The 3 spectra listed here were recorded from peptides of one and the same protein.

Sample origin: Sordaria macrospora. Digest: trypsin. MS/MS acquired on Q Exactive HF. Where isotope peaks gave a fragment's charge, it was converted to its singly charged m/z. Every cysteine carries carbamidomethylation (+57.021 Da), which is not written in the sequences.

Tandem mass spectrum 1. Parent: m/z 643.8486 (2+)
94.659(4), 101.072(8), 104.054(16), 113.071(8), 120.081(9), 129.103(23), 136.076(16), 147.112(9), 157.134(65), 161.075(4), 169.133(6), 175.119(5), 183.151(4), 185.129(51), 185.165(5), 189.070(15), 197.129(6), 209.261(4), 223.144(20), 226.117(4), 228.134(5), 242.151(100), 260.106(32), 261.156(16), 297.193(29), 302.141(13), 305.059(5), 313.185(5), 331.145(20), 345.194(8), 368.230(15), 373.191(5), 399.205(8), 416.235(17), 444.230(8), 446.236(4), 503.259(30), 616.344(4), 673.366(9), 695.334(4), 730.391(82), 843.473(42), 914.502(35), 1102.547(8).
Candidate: LAGMALGGLGGQNK (near certain, 99%)
Annotated peaks: 242.151 (b3), 730.391 (y8), 157.134 (a2), 185.129 (b2), 843.473 (y9), 914.502 (y10), 260.106 (int AGM), 503.259 (y5), 129.103 (y1-H2O), 331.145 (int AGMA), 416.235 (a5), 104.054 (immonium M), 261.156 (y2), 189.070 (int GM), 673.366 (y7), 147.112 (y1), 101.072 (immonium Q), 444.230 (b5), 345.194 (a4), 373.191 (b4), 228.134 (int LGG), 161.075 (int GM-CO), 616.344 (y6), 446.236 (y4)

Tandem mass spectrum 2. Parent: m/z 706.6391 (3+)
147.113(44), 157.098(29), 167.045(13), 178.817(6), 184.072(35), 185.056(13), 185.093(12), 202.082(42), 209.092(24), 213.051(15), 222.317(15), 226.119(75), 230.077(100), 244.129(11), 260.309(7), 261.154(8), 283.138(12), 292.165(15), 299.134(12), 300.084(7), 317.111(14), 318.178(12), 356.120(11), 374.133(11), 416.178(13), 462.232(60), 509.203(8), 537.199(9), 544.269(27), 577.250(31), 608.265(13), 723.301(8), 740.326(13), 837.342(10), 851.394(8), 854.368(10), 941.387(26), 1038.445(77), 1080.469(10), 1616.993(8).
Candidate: NDSGYKGDDKPSNYDGSGNK (near certain, 99%)
Annotated peaks: 230.077 (b2), 1038.445 (y10), 462.232 (y5), 147.113 (y1), 202.082 (a2), 577.250 (y6), 157.098 (int PS-CO), 941.387 (y9), 213.051 (b2-NH3), 292.165 (int YK), 317.111 (b3), 416.178 (int KGDD), 740.326 (y7), 185.093 (int PS), 318.178 (y3), 299.134 (int PSN), 244.129 (y2-NH3), 374.133 (b4), 356.120 (b4-H2O), 1080.469 (b10), 854.368 (y8), 837.342 (b8), 537.199 (b5), 509.203 (a5), 261.154 (y2), 723.301 (y7-NH3), 300.084 (b3-NH3)

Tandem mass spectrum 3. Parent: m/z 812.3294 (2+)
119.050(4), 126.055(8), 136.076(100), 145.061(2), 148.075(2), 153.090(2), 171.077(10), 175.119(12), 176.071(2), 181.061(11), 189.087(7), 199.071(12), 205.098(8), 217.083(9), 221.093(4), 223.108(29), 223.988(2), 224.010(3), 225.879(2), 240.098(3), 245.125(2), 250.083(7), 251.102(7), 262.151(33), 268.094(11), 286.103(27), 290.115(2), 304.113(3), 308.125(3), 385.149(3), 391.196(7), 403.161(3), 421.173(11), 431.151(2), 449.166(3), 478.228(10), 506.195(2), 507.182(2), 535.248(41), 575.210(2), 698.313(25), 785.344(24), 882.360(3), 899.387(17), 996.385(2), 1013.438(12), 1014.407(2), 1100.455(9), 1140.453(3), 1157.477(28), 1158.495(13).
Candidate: ESSYGSNNSYGSESR (near certain, 99%)
Annotated peaks: 136.076 (immonium Y), 535.248 (y5), 262.151 (y2), 223.108 (int SY-CO), 1157.477 (y11), 286.103 (b3-H2O), 698.313 (y6), 785.344 (y7), 899.387 (y8), 199.071 (b2-H2O), 1013.438 (y9), 175.119 (y1), 478.228 (y4), 1100.455 (y10), 217.083 (b2), 189.087 (a2), 391.196 (y3), 251.102 (int SY), 221.093 (int YG), 449.166 (b4-H2O), 403.161 (int SNNS), 1140.453 (y11-NH3), 882.360 (y8-NH3), 308.125 (int SYG), 304.113 (b3), 145.061 (int GS), 245.125 (y2-NH3), 290.115 (int SYG-H2O), 506.195 (b5-H2O)

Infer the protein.
Uncharacterized protein (SMACR_00823, A0A8S9A2A6).

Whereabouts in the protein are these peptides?
ESSYGSNNSYGSESR (79-93), NDSGYKGDDKPSNYDGSGNK (151-170), LAGMALGGLGGQNK (228-241).

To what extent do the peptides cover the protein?
Coverage by residue: 49 of 391 (13%).